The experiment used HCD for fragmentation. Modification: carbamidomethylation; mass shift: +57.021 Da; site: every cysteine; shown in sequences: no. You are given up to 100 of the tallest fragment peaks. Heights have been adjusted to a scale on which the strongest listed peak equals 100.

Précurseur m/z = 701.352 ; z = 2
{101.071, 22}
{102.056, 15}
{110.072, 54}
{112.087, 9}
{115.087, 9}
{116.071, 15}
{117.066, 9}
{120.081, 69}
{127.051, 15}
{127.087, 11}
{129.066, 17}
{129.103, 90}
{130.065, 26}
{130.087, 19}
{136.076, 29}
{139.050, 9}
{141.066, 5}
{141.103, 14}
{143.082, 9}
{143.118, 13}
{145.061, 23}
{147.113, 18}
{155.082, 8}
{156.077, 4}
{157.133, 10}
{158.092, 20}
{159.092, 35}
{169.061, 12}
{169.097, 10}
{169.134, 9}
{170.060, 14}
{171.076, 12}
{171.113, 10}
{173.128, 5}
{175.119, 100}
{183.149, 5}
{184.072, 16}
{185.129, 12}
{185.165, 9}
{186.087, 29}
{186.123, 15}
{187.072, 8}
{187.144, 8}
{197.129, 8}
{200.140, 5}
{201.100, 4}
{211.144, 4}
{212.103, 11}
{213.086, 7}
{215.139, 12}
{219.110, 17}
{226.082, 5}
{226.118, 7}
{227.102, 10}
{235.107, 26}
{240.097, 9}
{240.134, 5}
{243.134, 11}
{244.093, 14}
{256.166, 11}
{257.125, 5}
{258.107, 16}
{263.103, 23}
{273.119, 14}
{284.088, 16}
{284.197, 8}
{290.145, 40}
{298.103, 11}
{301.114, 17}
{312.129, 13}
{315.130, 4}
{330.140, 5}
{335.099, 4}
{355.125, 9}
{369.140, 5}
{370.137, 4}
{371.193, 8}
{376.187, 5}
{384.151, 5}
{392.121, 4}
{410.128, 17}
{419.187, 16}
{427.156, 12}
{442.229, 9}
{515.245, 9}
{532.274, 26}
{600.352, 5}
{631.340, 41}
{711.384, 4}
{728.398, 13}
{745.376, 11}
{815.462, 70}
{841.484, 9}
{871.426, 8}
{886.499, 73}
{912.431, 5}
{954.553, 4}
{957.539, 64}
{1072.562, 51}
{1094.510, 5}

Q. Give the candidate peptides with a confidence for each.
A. GSGQDAALAVLEDR
Probability: 99%

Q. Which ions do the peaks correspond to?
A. 101.071: Q immonium | 102.056: E immonium | 112.087: R-NH3 immonium | 117.066: a2 | 127.051: b2-H2O | 145.061: b2 | 158.092: y1-NH3 | 175.119: y1 | 184.072: b3-H2O | 256.166: int AAL | 258.107: int DAA | 273.119: y2-NH3 | 284.197: int LAV | 290.145: y2 | 301.114: int GQD | 312.129: b4-H2O | 315.130: int QDA | 330.140: b4 | 371.193: int DAAL | 419.187: y3 | 427.156: b5-H2O | 515.245: y4-NH3 | 532.274: y4 | 631.340: y5 | 815.462: y7 | 886.499: y8 | 957.539: y9 | 1072.562: y10

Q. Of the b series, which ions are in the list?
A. b2 and b4.

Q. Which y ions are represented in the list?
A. y1, y2, y3, y4, y5, y7, y8, y9 and y10.